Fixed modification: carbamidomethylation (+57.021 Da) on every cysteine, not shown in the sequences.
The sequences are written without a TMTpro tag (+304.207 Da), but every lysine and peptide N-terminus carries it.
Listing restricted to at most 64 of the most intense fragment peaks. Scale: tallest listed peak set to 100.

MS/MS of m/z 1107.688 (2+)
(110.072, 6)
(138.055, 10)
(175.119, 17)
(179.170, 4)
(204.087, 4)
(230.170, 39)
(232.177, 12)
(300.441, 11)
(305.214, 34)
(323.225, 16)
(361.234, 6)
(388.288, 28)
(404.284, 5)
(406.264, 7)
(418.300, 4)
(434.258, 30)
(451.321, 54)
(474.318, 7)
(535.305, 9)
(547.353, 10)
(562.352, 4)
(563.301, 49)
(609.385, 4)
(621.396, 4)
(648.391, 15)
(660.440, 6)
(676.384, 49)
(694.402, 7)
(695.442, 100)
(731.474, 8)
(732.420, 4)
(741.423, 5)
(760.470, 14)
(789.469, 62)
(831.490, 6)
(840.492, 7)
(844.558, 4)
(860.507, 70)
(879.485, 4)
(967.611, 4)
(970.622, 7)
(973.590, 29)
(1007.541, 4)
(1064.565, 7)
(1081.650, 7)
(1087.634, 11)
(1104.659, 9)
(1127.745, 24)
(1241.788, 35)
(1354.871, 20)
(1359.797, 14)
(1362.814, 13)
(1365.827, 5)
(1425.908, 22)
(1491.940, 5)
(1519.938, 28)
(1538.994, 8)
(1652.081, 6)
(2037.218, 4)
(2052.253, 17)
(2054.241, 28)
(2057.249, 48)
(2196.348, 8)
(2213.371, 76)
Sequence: EEILAINKPFK [0.99]
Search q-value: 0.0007
Source protein: Cocaine esterase (CES2, O00748)
Taxon: Homo sapiens
Measured neutral mass: 2213.361 Da
Stretches of unproven order: P9-F10
Identified fragments: 451.321: y1; 695.442: y3; 1127.745: y4; 1241.788: y5; 621.396: y5++; 1354.871: y6; 1425.908: y7; 1538.994: y8; 1652.081: y9; 434.258: b1; 563.301: b2; 676.384: b3; 789.469: b4; 860.507: b5; 973.590: b6; 1087.634: b7; 1519.938: b8; 760.470: b8++; 406.264: a1; 535.305: a2; 648.391: a3; 1491.940: a8; 547.353: int NK; 660.440: int INK; 731.474: int AINK; 305.214: tag ion

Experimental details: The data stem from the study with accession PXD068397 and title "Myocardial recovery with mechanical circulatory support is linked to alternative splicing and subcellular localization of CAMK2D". The analysed material came from Homo sapiens. The sample was digested using trypsin. Acquired on Q Exactive HF-X. Where isotope peaks gave a fragment's charge, it was converted to its singly charged m/z.